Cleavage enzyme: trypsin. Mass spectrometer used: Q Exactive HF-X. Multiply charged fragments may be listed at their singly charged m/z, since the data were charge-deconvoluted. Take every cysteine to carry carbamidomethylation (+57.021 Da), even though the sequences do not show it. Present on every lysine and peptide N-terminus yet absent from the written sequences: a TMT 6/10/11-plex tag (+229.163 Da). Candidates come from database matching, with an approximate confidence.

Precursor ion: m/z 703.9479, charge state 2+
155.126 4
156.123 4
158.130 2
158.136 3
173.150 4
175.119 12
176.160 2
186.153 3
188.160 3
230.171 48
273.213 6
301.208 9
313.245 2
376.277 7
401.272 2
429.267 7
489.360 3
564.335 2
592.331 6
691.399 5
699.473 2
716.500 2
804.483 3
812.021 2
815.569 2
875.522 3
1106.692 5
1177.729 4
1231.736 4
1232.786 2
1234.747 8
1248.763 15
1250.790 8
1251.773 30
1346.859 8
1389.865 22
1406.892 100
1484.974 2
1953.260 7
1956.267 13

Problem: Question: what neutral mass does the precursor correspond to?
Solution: 1405.881 Da, i.e. (m/z − 1.00728) × 2.

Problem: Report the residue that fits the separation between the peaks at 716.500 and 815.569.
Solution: The step is 99.069; valine (V) has residue mass 99.068 and matches it.

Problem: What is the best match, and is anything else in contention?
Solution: AQYVLAKR
Estimated confidence: 0.99
Runners-up: none found

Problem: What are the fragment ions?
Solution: 175.119: y1; 716.500: y4; 815.569: y5; 1106.692: y7; 301.208: b1; 429.267: b2; 592.331: b3; 691.399: b4; 804.483: b5; 875.522: b6; 1232.786: b7; 699.473: y4-NH3; 273.213: a1; 401.272: a2; 564.335: a3; 1406.892: precursor; 230.171: cleaved tag